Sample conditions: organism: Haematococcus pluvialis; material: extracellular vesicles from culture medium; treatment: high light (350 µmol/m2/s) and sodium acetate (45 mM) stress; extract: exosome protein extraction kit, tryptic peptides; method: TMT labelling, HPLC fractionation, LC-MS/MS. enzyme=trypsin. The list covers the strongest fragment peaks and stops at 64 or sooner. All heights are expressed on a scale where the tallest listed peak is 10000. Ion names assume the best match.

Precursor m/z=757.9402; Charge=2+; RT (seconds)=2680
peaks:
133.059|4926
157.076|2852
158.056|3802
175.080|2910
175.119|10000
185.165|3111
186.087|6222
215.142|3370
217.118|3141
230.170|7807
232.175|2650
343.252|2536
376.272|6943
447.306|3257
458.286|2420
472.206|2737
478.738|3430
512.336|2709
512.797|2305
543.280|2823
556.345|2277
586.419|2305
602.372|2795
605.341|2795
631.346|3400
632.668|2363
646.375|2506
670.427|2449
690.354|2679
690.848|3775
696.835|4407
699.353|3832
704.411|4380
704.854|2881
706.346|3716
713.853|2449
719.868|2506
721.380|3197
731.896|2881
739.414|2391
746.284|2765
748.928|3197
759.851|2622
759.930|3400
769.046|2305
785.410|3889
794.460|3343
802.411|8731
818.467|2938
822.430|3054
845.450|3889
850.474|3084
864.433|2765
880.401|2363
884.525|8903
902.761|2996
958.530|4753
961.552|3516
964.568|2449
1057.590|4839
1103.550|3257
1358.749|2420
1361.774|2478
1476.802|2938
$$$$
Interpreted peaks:
175.119 → y1
631.346 → y6
845.450 → y8
958.530 → y9
1057.590 → y10
343.252 → b1
458.286 → b2
670.427 → b4
884.525 → b6
748.928 → p-18(2+)
230.170 → whole tag
Top candidate: (+229.16)-LDVLVN(+0.98)NAGITR [99%]
Elemental formula: C63[13C]4H116N17[15N]O21; Calculated monoisotopic mass: 1513.8667 Da; Precursor error: -0.6 ppm; Share of listed intensity explained: 24%; Measured neutral mass: 1513.866 Da; Stretches of unproven order: V5-N6, N7-T11